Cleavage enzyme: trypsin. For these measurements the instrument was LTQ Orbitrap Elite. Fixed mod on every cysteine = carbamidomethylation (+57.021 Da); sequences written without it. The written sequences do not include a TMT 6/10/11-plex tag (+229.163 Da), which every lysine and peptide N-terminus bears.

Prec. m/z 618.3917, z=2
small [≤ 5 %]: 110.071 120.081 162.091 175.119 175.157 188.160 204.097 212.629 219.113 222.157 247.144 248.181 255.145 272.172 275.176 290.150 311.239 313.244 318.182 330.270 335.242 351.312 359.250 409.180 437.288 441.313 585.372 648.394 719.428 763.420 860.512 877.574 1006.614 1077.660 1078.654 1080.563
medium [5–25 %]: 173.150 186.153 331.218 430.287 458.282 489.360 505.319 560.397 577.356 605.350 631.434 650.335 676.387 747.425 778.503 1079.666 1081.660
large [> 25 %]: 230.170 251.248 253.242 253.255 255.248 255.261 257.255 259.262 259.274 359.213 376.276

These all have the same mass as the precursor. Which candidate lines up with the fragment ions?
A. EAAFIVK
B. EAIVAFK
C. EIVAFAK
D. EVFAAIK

EVFAAIK, choice D. Series b and y, matched ions: 4 for A, 4 for B, 4 for C and 12 for D.

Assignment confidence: 98%
Identified fragments: {"120.081": "immonium F", "230.170": "whole tag", "290.150": "internal-FAA", "318.182": "internal-VFA", "331.218": "a1", "359.213": "b1", "359.250": "y1-NH3", "376.276": "y1", "430.287": "a2", "458.282": "b2", "489.360": "y2", "560.397": "y3", "577.356": "a3", "605.350": "b3", "631.434": "y4", "648.394": "a4", "676.387": "b4", "719.428": "a5", "747.425": "b5", "778.503": "y5", "860.512": "b6", "877.574": "y6"}